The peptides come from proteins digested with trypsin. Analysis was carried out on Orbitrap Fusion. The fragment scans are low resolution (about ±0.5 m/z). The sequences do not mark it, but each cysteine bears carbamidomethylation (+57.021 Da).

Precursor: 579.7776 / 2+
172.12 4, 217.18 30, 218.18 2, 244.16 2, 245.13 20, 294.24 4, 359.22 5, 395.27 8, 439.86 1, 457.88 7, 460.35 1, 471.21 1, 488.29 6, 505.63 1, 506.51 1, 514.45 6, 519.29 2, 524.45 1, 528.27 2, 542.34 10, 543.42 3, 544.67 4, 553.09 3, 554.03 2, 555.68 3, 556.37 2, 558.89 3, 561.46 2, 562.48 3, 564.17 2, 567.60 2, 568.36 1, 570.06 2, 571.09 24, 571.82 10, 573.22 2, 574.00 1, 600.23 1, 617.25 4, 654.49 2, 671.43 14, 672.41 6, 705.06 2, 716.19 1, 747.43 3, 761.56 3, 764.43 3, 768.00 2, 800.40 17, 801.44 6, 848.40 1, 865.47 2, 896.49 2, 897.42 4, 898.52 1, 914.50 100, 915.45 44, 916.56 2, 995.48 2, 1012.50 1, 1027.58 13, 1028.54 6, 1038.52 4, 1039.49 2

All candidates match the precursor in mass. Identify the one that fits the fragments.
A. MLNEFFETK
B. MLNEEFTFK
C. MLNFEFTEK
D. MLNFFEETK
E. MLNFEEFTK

B fits best. Ion matches (b and y): 11 for A, 16 for B, 10 for C, 9 for D and 12 for E.

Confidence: 0.99
Ions assigned:
a(2)	217.18
b(2)	245.13
y(2)	294.24
b(3)	359.22
y(3)	395.27
y(7)(2+)	457.88
b(4)	488.29
y(8)(2+)	514.45
y(4)	542.34
y(4) 13C	543.42
precursor-H2O(2+)	571.09
b(5)	617.25
y(5)	671.43
y(5) 13C	672.41
b(6)-NH3	747.43
b(6)	764.43
y(6)	800.40
y(6) 13C	801.44
b(7)	865.47
y(7)-H2O	896.49
y(7)-NH3	897.42
y(7)-NH3 13C	898.52
y(7)	914.50
y(7) 13C	915.45
b(8)	1012.50
y(8)	1027.58
y(8) 13C	1028.54